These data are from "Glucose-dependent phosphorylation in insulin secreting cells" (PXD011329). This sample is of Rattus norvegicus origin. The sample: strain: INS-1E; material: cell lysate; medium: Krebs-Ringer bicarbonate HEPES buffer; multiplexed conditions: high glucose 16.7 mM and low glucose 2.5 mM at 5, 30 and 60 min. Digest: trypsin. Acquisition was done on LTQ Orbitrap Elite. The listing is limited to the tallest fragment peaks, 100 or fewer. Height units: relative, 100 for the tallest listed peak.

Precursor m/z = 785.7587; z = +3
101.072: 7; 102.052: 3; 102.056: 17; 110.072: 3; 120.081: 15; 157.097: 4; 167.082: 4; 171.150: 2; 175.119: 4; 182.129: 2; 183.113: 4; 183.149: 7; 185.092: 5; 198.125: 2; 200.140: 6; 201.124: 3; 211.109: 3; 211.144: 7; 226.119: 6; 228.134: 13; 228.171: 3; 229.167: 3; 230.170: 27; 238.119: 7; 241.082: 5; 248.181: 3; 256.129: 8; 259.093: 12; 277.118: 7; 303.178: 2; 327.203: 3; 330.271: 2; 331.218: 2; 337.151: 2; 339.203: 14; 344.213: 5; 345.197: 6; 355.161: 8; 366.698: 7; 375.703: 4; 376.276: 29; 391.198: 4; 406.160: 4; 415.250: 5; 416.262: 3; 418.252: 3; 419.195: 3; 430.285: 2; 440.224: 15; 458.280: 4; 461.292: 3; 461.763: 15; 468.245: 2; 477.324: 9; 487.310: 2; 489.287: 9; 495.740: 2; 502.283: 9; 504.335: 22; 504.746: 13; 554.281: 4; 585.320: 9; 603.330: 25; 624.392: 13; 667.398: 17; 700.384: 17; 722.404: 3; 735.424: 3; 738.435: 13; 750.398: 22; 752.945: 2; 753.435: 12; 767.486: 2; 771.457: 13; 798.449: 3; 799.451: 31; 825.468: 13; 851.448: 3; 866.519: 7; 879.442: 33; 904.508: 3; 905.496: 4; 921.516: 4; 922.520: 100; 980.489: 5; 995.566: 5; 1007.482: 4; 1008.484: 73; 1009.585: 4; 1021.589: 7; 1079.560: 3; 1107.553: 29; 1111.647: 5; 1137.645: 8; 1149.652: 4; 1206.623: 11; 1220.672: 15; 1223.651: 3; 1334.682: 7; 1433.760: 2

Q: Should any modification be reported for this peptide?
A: Yes; a TMT 6/10/11-plex tag on the N-terminus and a TMT 6/10/11-plex tag on K17.

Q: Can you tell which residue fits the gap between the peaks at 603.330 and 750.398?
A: Between the peaks lies a gap of 147.068, matching phenylalanine (F), for which the residue mass is 147.068.

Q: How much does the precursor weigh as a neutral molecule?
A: It is 2354.254 Da, since (m/z − 1.00728) × 3 gives that value.

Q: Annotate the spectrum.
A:
101.072: imm Q
102.056: imm E
120.081: imm F
157.097: internal PS-CO
167.082: internal PS-H2O
185.092: internal PS
200.140: internal VQ-CO
228.134: internal VQ
230.170: cleaved tag
238.119: internal PSA-H2O
241.082: internal EE-H2O
256.129: internal PSA
259.093: internal EE
277.118: internal FE
327.203: internal VVQ
344.213: b1
376.276: y1
406.160: internal FEE
415.250: b2
419.195: internal PSAY
461.763: y6^2+
487.310: y2-NH3
502.283: b3
504.335: y2
585.320: b4-H2O
603.330: b4
667.398: y3
722.404: a5
738.435: y4
750.398: b5
825.468: y5
851.448: a6
879.442: b6
904.508: y6-H2O
905.496: y6-NH3
922.520: y6
980.489: a7
1008.484: b7
1021.589: y7
1079.560: a8
1107.553: b8
1149.652: y8
1206.623: b9
1334.682: b10
1433.760: b11

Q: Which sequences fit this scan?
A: (tmt)-NASTFEEVVQVPSAYQK(tmt)
Estimated probability: 99%

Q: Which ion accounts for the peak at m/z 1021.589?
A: The ion y7 gives the peak at m/z 1021.589; it corresponds to the last 7 residues (VPSAYQK), charge 1+.

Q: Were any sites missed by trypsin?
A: Count: 0.

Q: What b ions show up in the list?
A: b1, b2, b3, b4, b5, b6, b7, b8, b9, b10 and b11.